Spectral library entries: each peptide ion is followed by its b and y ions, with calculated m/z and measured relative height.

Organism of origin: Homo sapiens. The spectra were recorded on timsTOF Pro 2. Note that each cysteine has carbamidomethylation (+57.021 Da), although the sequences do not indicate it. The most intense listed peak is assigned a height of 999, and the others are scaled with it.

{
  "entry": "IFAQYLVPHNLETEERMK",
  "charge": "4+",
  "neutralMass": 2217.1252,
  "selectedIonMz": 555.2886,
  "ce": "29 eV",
  "masses": [261.160, 278.153, 332.197, 397.197, 434.254, 460.255, 518.261, 535.295, 563.297, 575.282, 623.319, 643.812, 692.338, 692.340, 741.872, 793.387, 798.414, 879.946, 922.430, 943.975, 970.997, 979.494, 1035.514, 1036.517, 1149.557, 1383.669],
  "heights": [236, 282, 286, 462, 88, 268, 254, 420, 286, 321, 332, 300, 999, 681, 402, 371, 632, 441, 219, 522, 413, 681, 367, 261, 328, 113],
  "label": ["b2", "y2", "b3", "y6^2+", "y3", "b4", "y8^2+", "b9^2+", "y4", "y9^2+", "b5", "y10^2+", "y11^2+", "y5", "y12^2+", "y6", "y13^2+", "y14^2+", "y7", "y15^2+", "b16^2+", "y16^2+", "y8", "b17^2+", "y9", "y11"]
}

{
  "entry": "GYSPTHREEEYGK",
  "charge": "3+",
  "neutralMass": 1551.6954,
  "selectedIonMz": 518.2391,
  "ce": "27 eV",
  "masses": [308.124, 367.198, 574.770, 593.760, 623.297, 643.283, 666.813, 754.325, 1047.485, 1148.533, 1186.512],
  "heights": [485, 298, 605, 567, 999, 365, 884, 178, 456, 523, 274],
  "label": ["b3", "y3", "y9^2+", "b10^2+", "y10^2+", "b6", "y11^2+", "y6", "y8", "y9", "b10"]
}

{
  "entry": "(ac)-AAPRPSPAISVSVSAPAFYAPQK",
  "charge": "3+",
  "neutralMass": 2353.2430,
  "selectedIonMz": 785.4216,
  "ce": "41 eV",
  "masses": [311.669, 372.224, 438.246, 443.261, 452.256, 461.245, 495.772, 496.764, 535.299, 545.306, 588.822, 606.325, 622.331, 638.356, 681.872, 753.393, 790.421, 903.505, 921.483, 990.537, 992.520, 1079.552, 1089.605, 1176.637, 1178.620, 1265.652, 1433.775],
  "heights": [426, 378, 430, 565, 647, 387, 591, 708, 387, 999, 334, 291, 287, 343, 256, 374, 999, 400, 408, 278, 469, 473, 239, 382, 287, 178, 195],
  "label": ["b6^2+", "y3", "b4", "y4", "b9^2+", "y8^2+", "b10^2+", "y9^2+", "b5", "b11^2+", "b12^2+", "y5", "b6", "b13^2+", "b14^2+", "y6", "b8", "b9", "y8", "b10", "y9", "y10", "b11", "b12", "y11", "y12", "b15"]
}

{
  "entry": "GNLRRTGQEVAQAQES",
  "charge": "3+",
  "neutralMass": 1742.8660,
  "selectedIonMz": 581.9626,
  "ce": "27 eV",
  "masses": [235.092, 363.151, 556.302, 562.247, 591.821, 655.850, 691.368, 755.398, 755.427, 819.919],
  "heights": [339, 252, 76, 201, 291, 526, 501, 999, 344, 235],
  "label": ["y2", "y3", "b10^2+", "y5", "b11^2+", "b12^2+", "b13^2+", "b14^2+", "b7", "b15^2+"]
}

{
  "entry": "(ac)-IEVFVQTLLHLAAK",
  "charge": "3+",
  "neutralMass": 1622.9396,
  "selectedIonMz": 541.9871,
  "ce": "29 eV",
  "masses": [620.874, 652.414, 670.408, 734.930, 765.498, 866.546, 994.604, 1093.673, 1240.741],
  "heights": [528, 825, 999, 825, 478, 384, 442, 630, 644],
  "label": ["y11^2+", "y6", "y12^2+", "y13^2+", "y7", "y8", "y9", "y10", "y11"]
}

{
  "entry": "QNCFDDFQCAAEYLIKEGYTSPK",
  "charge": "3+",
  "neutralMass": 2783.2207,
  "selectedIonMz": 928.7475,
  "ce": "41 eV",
  "masses": [243.109, 403.139, 455.237, 511.779, 550.208, 568.322, 595.309, 649.853, 652.330, 665.235, 714.374, 749.893, 781.373, 785.412, 865.427, 909.468, 927.330, 929.456, 1002.990, 1022.552, 1060.504, 1118.017, 1191.552, 1271.567, 1319.565, 1328.588],
  "heights": [644, 215, 843, 851, 577, 814, 562, 843, 422, 710, 962, 318, 355, 666, 674, 407, 599, 992, 859, 311, 555, 918, 999, 607, 222, 414],
  "label": ["b2", "b3", "y8^2+", "y9^2+", "b4", "y10^2+", "y5", "y11^2+", "y6", "b5", "y12^2+", "y13^2+", "y7", "y14^2+", "y15^2+", "y8", "b7", "y16^2+", "y17^2+", "y9", "y18^2+", "y19^2+", "y20^2+", "y21^2+", "b22^2+", "y22^2+"]
}

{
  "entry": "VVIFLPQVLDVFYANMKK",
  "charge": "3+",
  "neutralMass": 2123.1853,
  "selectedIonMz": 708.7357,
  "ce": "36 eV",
  "masses": [312.228, 406.248, 459.297, 520.291, 558.281, 572.381, 591.328, 728.387, 754.392, 776.913, 797.492, 833.455, 896.560, 901.460, 906.990, 963.531, 1000.528, 1115.555, 1124.671, 1228.639, 1327.708, 1455.766, 1552.819],
  "heights": [482, 208, 303, 192, 423, 397, 231, 234, 260, 999, 208, 687, 208, 286, 355, 176, 260, 312, 390, 260, 130, 273, 114],
  "label": ["b3", "y3", "b4", "y4", "y9^2+", "b5", "y5", "y12^2+", "y6", "y13^2+", "b7", "y14^2+", "b8", "y7", "y15^2+", "y16^2+", "y8", "y9", "b10", "y10", "y11", "y12", "y13"]
}

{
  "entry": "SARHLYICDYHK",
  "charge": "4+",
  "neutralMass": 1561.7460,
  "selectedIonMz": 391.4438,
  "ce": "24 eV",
  "masses": [226.622, 284.172, 315.178, 361.650, 364.696, 418.192, 447.235, 452.236, 499.724, 558.766, 562.262, 565.320, 722.293, 728.384, 738.364, 835.377, 841.468, 998.440],
  "heights": [234, 229, 250, 457, 474, 525, 204, 999, 343, 294, 278, 147, 300, 376, 109, 261, 166, 237],
  "label": ["b4^2+", "y2", "b3", "y5^2+", "b6^2+", "y6^2+", "y3", "b4", "y7^2+", "b9^2+", "y4", "b5", "y5", "b6", "y11^2+", "y6", "b7", "y7"]
}

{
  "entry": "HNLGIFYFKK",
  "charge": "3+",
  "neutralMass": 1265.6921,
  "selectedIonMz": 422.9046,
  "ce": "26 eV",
  "masses": [275.208, 365.193, 422.215, 422.276, 423.219, 423.250, 451.760, 535.299, 565.324, 585.340, 682.367, 732.408, 845.430, 902.513],
  "heights": [395, 369, 999, 111, 475, 497, 40, 581, 395, 657, 346, 377, 449, 222],
  "label": ["y2", "b3", "b4", "y3", "b7^2+", "y6^2+", "y7^2+", "b5", "y9^2+", "y4", "b6", "y5", "b7", "y7"]
}

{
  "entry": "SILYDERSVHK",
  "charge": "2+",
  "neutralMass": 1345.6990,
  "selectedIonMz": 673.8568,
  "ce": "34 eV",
  "masses": [284.172, 314.207, 592.298, 626.373, 755.416, 870.443, 1033.506, 1063.542, 1146.590, 1200.601],
  "heights": [929, 991, 905, 523, 999, 429, 741, 515, 648, 585],
  "label": ["y2", "b3", "b5", "y5", "y6", "y7", "y8", "b9", "y9", "b10"]
}

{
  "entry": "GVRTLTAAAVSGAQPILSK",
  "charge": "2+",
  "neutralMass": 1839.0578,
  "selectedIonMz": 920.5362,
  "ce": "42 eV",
  "masses": [414.246, 557.366, 685.424, 770.452, 841.489, 900.515, 940.557, 1027.589, 1155.648, 1283.707],
  "heights": [999, 546, 675, 845, 819, 632, 589, 649, 248, 487],
  "label": ["b4", "y5", "y6", "b8", "b9", "y9", "b10", "b11", "b13", "b14"]
}